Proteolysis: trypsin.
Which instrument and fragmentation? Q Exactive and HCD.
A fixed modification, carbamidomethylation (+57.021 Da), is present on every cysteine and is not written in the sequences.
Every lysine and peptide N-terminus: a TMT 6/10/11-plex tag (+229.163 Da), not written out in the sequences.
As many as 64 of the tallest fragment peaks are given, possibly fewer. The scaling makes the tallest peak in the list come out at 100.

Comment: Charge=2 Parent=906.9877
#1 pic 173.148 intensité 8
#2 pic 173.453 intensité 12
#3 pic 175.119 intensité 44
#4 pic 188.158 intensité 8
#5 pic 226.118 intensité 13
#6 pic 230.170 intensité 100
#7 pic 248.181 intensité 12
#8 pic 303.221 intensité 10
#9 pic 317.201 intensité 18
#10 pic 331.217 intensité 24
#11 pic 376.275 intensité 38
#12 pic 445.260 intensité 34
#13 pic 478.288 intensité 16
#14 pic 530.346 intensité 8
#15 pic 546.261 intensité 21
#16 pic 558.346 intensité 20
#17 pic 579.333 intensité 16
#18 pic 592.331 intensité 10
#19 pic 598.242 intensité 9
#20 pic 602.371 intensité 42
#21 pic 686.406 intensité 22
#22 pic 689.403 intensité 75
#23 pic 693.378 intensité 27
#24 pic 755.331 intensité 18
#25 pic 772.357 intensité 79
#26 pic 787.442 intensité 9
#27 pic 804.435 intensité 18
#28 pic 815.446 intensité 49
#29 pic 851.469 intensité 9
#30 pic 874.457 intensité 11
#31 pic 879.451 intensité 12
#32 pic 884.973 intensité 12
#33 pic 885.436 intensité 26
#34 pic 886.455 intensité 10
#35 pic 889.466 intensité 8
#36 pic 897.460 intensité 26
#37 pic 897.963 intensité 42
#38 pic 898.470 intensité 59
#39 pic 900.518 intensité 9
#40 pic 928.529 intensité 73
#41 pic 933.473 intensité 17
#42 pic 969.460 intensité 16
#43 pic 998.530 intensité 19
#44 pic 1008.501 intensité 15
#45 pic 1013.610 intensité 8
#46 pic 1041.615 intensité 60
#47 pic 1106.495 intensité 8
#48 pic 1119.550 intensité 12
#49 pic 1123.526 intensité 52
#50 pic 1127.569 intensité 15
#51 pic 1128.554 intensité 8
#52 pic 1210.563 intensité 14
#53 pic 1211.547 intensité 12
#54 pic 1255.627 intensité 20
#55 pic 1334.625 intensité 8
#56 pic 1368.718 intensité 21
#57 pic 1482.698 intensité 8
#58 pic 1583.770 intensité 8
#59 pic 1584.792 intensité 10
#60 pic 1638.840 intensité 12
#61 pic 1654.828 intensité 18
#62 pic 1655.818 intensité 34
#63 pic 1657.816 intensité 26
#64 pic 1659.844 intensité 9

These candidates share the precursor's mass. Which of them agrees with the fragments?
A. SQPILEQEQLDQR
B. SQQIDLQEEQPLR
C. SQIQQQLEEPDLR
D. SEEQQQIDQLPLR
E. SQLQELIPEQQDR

Result: E, SQLQELIPEQQDR. Counting the matched b and y ions gives 5 for A, 7 for B, 9 for C, 3 for D and 16 for E.

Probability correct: 99%
Assigned peaks:
- 175.119: y1
- 546.261: y4
- 772.357: y6
- 885.436: y7
- 998.530: y8
- 1127.569: y9
- 1255.627: y10
- 1368.718: y11
- 317.201: b1
- 445.260: b2
- 558.346: b3
- 686.406: b4
- 815.446: b5
- 928.529: b6
- 1041.615: b7
- 1638.840: b12
- 755.331: y6-NH3
- 530.346: a3
- 898.470: p-NH3²⁺
- 598.242: internal PEQQD
- 230.170: cleaved tag